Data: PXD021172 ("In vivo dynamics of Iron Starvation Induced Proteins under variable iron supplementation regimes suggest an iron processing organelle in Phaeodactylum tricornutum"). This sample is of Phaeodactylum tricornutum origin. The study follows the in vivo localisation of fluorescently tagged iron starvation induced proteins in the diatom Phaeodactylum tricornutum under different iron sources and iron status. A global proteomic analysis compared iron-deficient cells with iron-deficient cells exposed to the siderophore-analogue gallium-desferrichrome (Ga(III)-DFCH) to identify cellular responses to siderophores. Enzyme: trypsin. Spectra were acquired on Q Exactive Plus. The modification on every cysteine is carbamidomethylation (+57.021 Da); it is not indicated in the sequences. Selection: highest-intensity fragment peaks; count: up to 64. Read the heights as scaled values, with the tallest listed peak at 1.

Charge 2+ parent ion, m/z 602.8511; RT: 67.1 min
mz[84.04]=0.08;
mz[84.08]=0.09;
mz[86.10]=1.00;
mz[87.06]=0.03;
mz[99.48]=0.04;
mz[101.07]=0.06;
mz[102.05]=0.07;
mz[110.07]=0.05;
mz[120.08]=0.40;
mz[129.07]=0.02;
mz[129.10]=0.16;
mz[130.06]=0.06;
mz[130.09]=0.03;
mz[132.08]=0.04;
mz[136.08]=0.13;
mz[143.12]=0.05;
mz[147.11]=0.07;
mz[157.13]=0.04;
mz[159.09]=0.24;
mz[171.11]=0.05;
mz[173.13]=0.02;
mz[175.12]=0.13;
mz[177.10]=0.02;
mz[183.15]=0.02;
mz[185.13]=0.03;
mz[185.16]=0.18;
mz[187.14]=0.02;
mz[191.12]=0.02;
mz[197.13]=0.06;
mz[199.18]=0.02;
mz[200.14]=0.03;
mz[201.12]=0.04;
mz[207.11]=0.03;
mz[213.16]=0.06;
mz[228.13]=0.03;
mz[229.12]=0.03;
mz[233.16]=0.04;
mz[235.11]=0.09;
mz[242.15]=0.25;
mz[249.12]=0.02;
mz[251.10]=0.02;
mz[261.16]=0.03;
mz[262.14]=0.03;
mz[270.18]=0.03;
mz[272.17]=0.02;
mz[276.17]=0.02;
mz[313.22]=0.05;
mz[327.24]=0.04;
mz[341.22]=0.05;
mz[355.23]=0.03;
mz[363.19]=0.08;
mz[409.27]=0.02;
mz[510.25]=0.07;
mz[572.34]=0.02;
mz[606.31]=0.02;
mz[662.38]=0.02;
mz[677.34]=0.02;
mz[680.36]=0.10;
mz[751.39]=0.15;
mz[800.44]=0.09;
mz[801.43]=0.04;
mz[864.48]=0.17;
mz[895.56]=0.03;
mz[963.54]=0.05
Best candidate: AGLVLAGLFTDK
Chance of being right: 99%
Also possible: n/a
Modified residues: none
Chemical formula: C56H93N13O16
Calculated mass: 1203.6863 Da
Precursor error: +1.1 ppm
Bond coverage: 9 of 11
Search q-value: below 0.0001
Source protein: Heme oxygenase (PTTT1_LOCUS11502, A0A8J9SHI9)
Species: Phaeodactylum tricornutum
Order not fixed by the main ion series: A1-G2, G7-L8
Ions assigned:
* 147.11 = y1
* 262.14 = y2
* 363.19 = y3
* 510.25 = y4
* 680.36 = y6
* 751.39 = y7
* 864.48 = y8
* 963.54 = y9
* 129.07 = b2
* 242.15 = b3
* 341.22 = b4
* 129.10 = y1-18
* 130.09 = y1-17
* 606.31 = y5-17
* 101.07 = a2
* 143.12 = GL-28 internal
* 157.13 = LA-28 internal
* 171.11 = GL internal
* 185.13 = LA internal
* 185.16 = LV-28 internal
* 213.16 = LV internal
* 233.16 = LF-28 internal
* 249.12 = FT internal
* 261.16 = LF internal
* 270.18 = GLV internal
* 355.23 = LAGL internal
* 84.08 = K-17 immonium
* 86.10 = L/I immonium
* 120.08 = F immonium